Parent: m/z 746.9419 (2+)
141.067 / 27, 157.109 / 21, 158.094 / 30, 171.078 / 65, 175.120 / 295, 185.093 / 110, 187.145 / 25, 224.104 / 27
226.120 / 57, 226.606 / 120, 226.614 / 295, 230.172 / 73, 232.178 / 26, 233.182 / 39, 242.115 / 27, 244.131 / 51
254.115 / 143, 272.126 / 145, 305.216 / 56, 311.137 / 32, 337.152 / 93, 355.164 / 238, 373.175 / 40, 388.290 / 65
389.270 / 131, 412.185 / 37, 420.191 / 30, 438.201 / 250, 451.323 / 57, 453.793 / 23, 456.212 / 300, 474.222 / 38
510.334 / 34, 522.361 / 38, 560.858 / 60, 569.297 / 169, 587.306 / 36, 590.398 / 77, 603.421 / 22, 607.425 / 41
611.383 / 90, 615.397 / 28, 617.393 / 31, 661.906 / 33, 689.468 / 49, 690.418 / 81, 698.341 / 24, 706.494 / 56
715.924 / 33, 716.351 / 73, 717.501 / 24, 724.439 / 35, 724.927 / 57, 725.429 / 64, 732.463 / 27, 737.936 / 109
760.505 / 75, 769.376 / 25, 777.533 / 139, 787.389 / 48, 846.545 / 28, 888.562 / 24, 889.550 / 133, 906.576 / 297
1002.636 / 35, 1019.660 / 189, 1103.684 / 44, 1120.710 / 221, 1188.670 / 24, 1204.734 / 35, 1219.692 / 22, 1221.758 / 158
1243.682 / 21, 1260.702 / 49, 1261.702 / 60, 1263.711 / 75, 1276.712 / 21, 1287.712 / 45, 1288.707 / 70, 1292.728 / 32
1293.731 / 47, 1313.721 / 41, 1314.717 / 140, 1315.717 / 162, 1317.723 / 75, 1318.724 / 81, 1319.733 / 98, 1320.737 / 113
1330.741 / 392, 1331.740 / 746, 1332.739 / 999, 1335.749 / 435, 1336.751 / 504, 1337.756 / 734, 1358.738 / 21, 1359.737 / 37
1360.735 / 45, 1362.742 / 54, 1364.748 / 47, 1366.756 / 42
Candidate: [+42.0106]-AGTTTIEAVK[+304.2071]R
Match confidence: 99%
Alternatives: none
Elemental formula: C58[13C]7H114N16[15N]2O21
Calculated mass: 1491.8581 Da
Share of listed intensity explained: 35%
Bonds covered: 10 of 10
Precursor neutral mass: 1491.869 Da
Peak labels:
| m/z | ion |
|---|---|
| 157.109 | y1-H2O |
| 158.094 | y1-NH3 |
| 171.078 | b2 |
| 175.120 | y1 |
| 244.131 | a3 |
| 254.115 | b3-H2O |
| 272.126 | b3 |
| 305.216 | cleaved tag |
| 355.164 | b4-H2O |
| 373.175 | b4 |
| 453.793 | y5++ |
| 456.212 | b5-H2O |
| 474.222 | b5 |
| 510.334 | y6++ |
| 560.858 | y7++ |
| 569.297 | b6-H2O |
| 587.306 | b6 |
| 590.398 | y2-NH3 |
| 603.421 | int(AVK[+304.2071]) |
| 607.425 | y2 |
| 611.383 | y8++ |
| 661.906 | y9++ |
| 689.468 | y3-NH3 |
| 690.418 | y10++ |
| 698.341 | b7-H2O |
| 706.494 | y3 |
| 716.351 | b7 |
| 732.463 | int(EAVK[+304.2071]) |
| 737.936 | parent-H2O++ |
| 760.505 | y4-NH3 |
| 769.376 | b8-H2O |
| 777.533 | y4 |
| 787.389 | b8 |
| 888.562 | y5-H2O |
| 889.550 | y5-NH3 |
| 906.576 | y5 |
| 1002.636 | y6-NH3 |
| 1019.660 | y6 |
| 1103.684 | y7-NH3 |
| 1120.710 | y7 |
| 1204.734 | y8-NH3 |
| 1221.758 | y8 |

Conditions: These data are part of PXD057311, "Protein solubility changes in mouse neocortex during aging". Sample organism: Mus musculus. The sample: run type: fraction series; material: neocortex; fraction: basic pH fraction 54. Proteolysis: trypsin. Acquired on Orbitrap Exploris 480 with HCD.